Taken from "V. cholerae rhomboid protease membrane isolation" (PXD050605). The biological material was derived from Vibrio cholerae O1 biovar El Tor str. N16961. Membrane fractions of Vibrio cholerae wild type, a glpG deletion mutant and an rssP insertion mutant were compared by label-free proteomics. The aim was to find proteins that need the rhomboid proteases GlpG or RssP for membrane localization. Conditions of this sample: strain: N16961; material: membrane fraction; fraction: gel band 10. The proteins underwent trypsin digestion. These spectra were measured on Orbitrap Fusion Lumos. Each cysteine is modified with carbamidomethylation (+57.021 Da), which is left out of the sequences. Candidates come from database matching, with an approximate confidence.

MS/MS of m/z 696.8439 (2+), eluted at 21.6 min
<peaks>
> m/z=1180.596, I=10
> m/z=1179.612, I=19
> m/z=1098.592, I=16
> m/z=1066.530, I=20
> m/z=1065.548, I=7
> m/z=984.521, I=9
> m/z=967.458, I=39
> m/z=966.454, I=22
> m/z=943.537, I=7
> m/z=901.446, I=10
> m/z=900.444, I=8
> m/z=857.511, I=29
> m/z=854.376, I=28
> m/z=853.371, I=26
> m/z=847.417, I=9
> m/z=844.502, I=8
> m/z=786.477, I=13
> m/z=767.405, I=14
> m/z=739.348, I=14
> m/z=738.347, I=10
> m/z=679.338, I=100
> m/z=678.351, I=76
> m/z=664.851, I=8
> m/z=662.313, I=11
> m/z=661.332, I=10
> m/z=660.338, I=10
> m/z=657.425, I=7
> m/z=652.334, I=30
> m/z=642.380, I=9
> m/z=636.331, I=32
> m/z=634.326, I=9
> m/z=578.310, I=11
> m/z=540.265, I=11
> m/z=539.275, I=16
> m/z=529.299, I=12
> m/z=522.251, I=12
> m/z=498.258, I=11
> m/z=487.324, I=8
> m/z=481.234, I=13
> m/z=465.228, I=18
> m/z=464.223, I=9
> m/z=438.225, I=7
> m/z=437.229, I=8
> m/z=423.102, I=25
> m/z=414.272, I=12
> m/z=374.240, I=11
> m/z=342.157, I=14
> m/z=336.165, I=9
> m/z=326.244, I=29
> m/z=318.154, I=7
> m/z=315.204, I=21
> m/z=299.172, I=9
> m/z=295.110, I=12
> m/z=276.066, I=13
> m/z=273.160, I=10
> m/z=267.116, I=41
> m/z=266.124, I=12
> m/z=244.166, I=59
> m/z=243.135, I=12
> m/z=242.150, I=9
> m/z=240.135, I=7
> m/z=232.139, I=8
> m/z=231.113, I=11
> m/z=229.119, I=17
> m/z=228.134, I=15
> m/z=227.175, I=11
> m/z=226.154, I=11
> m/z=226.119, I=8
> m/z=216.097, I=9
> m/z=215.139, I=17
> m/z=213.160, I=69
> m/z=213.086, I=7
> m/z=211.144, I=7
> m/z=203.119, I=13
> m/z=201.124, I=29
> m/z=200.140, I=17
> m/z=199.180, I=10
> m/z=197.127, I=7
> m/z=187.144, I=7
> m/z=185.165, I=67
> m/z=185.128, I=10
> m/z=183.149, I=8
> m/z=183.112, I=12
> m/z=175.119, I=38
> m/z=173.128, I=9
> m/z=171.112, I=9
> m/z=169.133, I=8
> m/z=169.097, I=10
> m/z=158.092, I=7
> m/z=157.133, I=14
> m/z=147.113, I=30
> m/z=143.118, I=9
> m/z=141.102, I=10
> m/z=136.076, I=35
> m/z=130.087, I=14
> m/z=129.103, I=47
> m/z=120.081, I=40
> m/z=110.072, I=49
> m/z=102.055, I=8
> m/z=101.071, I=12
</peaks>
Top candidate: M(+15.99)FNDNLLDVAPK [99%]
PTMs: oxidation on M1
Chemical formula: C61H97N15O20S
Calculated monoisotopic mass: 1391.6755 Da
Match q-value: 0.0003
Species: Vibrio cholerae
Stretches of unproven order: M1-F2, D4-L6
Labelled peaks:
244.166	y2
129.103	y1-H2O
267.116	a2
120.081	imm. F
147.113	y1
315.204	y3
1098.592	y10
130.087	y1-NH3
295.110	b2
529.299	y5
414.272	y4
231.113	b2-CH4SO
226.154	y2-H2O
984.521	y9
642.380	y6
664.851	parent-CH4SO++